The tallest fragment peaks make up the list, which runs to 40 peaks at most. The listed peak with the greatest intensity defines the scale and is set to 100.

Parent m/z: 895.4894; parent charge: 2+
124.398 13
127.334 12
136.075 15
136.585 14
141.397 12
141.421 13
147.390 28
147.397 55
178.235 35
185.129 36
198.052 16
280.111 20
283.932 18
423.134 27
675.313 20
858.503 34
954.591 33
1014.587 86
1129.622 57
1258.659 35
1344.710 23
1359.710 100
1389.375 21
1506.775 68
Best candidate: LAVFTEDGVQVLTIER
Certainty: fairly confident
Modifications: none; Monoisotopic mass: 1788.9622 Da; Backbone bonds with an ion: 7 of 15; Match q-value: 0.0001; Protein match: 60 kDa SS-A/Ro ribonucleoprotein homolog (LOC113494479, A0A7E5VK22); Protein positions: 477-492; Measured neutral mass: 1788.964 Da
Fragment assignments: y12 at 1359.710 | y9 at 1014.587 | y13 at 1506.775 | y10 at 1129.622 | b2 at 185.129 | y11 at 1258.659 | y7 at 858.503

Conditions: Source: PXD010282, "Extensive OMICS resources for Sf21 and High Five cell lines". Organisms in this study: Spodoptera frugiperda and Trichoplusia ni. Experimental condition: strain: High Five; material: cells; extract: tryptic peptides, high pH reversed-phase prefractionated; method: MaxQuant Andromeda peak list, HCD FTMS. enzyme=trypsin. Note that fragments of known charge are reported as if singly charged.